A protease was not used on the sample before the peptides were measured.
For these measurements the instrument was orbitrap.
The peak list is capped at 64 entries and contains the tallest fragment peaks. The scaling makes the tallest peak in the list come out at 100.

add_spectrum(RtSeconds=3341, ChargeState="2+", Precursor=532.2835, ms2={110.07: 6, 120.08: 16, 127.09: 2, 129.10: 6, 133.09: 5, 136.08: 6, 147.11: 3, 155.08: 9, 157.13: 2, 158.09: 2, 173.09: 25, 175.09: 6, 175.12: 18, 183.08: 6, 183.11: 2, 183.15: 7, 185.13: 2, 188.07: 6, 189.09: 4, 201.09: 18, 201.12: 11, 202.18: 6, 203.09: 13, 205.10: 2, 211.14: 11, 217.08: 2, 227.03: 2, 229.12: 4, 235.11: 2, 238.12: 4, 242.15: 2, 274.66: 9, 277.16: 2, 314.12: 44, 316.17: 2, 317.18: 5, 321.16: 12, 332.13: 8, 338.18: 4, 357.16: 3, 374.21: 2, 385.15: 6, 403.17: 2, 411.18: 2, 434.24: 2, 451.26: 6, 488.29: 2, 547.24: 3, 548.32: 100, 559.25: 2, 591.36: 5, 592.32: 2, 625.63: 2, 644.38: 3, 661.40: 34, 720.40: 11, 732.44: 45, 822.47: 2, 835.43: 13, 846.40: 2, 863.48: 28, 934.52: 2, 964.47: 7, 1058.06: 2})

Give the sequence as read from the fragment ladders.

The precursor is at m/z 532.2835, its charge is 2+, and its neutral mass is 1062.552 Da.

The y ladder begins at 19.018 (water plus a proton) and is read from the C-terminus:
y1 175.12: +156.10 = R
y2 338.18: +163.06 = Y
y3 451.26: +113.08 = L/I
y4 548.32: +97.06 = P
y5 661.40: +113.08 = L/I
y6 732.44: +71.04 = A
y7 863.48: +131.04 = M
y8 934.52: +71.04 = A
How far from the last y ion to MH+? 129.04 = E

b ladder, starting at 1.007 for a proton, read from the N-terminus:
b2 201.09: +200.08 = possibly A + E (order not shown)
b3 332.13: +131.04 = M
b4 403.17: +71.04 = A

Spectrum assigned to EAMALPLYR (calc. 1062.553 Da). These steps cannot tell L from I.

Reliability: 99%
Labelled peaks:
ion	m/z
y(4)	548.32
y(6)	732.44
b(3)-H2O	314.12
y(5)	661.40
y(7)	863.48
a(2)	173.09
y(1)	175.12
b(2)	201.09
internal AM	203.09
y(2)-NH3	321.16
internal LP	211.14
y(4)++	274.66
b(3)	332.13
internal LP-CO	183.15
b(4)-H2O	385.15
internal AM-CO	175.09
imm. Y	136.08
b(2)-H2O	183.08
y(3)	451.26
y(2)	338.18
y(5)-NH3	644.38
y(1)-NH3	158.09
y(3)-NH3	434.24
internal AL	185.13
internal PLY	374.21
internal AL-CO	157.13
y(8)	934.52
internal LY	277.16
b(4)	403.17
internal MAL	316.17